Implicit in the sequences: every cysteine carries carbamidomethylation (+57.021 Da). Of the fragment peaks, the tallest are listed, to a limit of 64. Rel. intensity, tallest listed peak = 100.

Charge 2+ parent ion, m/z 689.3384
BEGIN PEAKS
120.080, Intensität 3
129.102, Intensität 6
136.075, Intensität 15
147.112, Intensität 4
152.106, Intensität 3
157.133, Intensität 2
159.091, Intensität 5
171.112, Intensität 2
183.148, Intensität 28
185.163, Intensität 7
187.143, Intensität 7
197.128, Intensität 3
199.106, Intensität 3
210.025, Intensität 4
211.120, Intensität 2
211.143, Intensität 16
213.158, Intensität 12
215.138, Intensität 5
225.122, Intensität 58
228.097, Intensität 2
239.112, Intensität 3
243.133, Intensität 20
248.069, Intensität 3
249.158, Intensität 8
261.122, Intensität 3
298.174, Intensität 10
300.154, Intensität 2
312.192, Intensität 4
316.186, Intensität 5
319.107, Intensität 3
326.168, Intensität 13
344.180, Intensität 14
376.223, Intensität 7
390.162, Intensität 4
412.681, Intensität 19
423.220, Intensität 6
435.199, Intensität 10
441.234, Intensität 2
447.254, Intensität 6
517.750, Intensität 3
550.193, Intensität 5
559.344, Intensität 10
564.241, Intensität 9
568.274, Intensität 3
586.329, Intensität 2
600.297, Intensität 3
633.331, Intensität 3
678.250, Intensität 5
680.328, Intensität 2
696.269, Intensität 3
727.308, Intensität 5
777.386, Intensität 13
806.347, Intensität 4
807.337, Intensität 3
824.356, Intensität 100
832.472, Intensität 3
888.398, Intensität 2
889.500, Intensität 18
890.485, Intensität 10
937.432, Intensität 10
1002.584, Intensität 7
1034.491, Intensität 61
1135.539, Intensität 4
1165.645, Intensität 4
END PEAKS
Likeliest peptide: (+42.01)-SLTPLPYECQK (0.99)
Mods: acetylation on the N-terminus
Molecular formula: C61H96N14O20S
Theoretical neutral mass: 1376.6646 Da
Explained intensity: 73%
Bonds covered: 8 of 10
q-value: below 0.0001
Species: Caenorhabditis elegans
Neutral mass: 1376.662 Da
Ions assigned: y1-H2O 129.102; Imm-Y 136.075; y1 147.112; internal TP-CO 171.112; internal PL-CO 183.148; internal TP 199.106; internal PL 211.143; a2 215.138; b2-H2O 225.122; b2 243.133; internal PY 261.122; internal LTP 312.192; a3 316.186; b3-H2O 326.168; b3 344.180; internal PYE 390.162; y6^2 412.681; b4-H2O 423.220; y3 435.199; b4 441.234; y8^2 517.750; internal PYEC 550.193; y4 564.241; y9^2 568.274; internal PLPYE 600.297; internal PYECQ 678.250; parent-H2O^2 680.328; y5 727.308; y6-H2O 806.347; y6-NH3 807.337; y6 824.356; y7 937.432; y8 1034.491; y9 1135.539

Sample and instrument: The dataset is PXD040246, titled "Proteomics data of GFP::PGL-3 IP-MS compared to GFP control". Source species: Caenorhabditis elegans. Recorded for this sample: material: embryos; treatment: heat stress (26 °C); extract: GFP-Trap immunoprecipitation. Protease: trypsin. The measurements used Orbitrap Exploris 480 as the mass spectrometer and HCD for fragmentation.